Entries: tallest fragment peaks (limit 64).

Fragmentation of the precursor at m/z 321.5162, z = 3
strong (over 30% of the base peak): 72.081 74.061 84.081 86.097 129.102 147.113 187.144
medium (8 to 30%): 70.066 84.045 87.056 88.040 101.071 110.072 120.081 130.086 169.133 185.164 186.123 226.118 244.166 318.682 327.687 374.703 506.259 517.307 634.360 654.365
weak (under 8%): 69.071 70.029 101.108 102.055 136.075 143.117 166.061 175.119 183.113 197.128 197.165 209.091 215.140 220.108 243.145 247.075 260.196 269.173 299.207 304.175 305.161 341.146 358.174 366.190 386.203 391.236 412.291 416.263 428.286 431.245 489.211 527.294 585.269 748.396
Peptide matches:
1. TLNKDMLK, probability 0.99
Modifications: none | Formula: C41H75N11O13S | Error: +0.1 ppm | Explained intensity: 61% | Bonds covered: 7 of 7 | From protein: Pleiotropic ABC efflux transporter of multiple drugs (PDR5, P33302) | Residues: 428-435 | Organism: Saccharomyces cerevisiae | Residues the ladder does not order: none
Fragment matches:
mz,ion
147.113,y1
74.061,y1++
260.196,y2
391.236,y3
506.259,y4
634.360,y5
748.396,y6
374.703,y6++
431.245,y7++
215.140,b2
129.102,y1-H2O
130.086,y1-NH3
366.190,y6-NH3++
197.128,b2-H2O
187.144,a2
243.145,internal-NK
247.075,internal-DM
489.211,internal-NKDM
84.081,K-NH3 immonium
86.097,L/I immonium
87.056,N immonium
88.040,D immonium
101.108,K immonium

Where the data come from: The sample was prepared from Saccharomyces cerevisiae. Sample details: material: whole cell lysate, affinity pulldown eluate; medium: YPD; time: mid-exponential phase. Enzyme used for proteolysis: trypsin. The spectra were recorded on Q Exactive.